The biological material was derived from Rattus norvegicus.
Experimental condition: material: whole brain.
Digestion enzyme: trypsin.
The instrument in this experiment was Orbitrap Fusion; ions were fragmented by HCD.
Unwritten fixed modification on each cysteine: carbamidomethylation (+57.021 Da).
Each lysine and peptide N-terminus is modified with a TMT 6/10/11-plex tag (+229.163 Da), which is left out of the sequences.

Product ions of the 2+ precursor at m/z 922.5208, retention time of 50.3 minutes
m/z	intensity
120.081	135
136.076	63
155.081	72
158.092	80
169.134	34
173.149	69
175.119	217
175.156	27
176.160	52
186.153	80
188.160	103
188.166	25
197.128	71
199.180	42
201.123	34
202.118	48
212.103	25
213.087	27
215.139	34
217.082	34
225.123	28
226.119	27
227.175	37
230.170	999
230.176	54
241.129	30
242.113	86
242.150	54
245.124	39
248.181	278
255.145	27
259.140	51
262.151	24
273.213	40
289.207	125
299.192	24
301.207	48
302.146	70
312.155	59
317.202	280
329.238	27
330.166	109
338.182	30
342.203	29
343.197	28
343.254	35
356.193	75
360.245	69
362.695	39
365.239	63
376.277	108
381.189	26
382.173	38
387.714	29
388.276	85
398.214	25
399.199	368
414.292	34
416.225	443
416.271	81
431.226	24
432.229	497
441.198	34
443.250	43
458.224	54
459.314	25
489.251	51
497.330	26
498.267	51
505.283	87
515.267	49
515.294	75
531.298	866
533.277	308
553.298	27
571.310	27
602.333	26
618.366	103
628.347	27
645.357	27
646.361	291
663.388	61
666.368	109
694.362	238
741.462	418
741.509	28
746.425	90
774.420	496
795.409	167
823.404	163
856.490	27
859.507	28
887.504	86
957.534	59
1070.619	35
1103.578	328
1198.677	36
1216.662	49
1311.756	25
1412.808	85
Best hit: SDTLQITDLLVPGSR, probability 99%
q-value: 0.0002 | Order not shown by the fragments: P12-G13
Fragment ions: 155.081 is int(PG), 158.092 is y1-NH3, 169.134 is int(VP-CO), 175.119 is y1, 197.128 is int(VP), 199.180 is int(LL-CO), 215.139 is int(TL), 217.082 is int(DT), 227.175 is int(LL), 230.170 is whole tag, 242.113 is int(PGS), 242.150 is int(LQ), 245.124 is y2-NH3, 262.151 is y2, 289.207 is a1, 302.146 is y3-NH3, 312.155 is int(DTL-H2O), 317.202 is b1, 330.166 is int(DTL), 342.203 is int(DLL), 343.197 is int(TLQ), 398.214 is y4-H2O, 399.199 is y4-NH3, 416.225 is y4, 432.229 is b2, 443.250 is int(ITDL), 458.224 is int(DTLQ), 498.267 is y5-NH3, 505.283 is a3, 515.267 is b3-H2O, 515.294 is y5, 533.277 is b3, 618.366 is a4, 628.347 is b4-H2O, 646.361 is b4, 741.462 is y7, 746.425 is a5, 774.420 is b5, 856.490 is y8, 859.507 is a6, 887.504 is b6, 957.534 is y9, 1070.619 is y10, 1103.578 is b8, 1198.677 is y11, 1216.662 is b9, 1311.756 is y12, 1412.808 is y13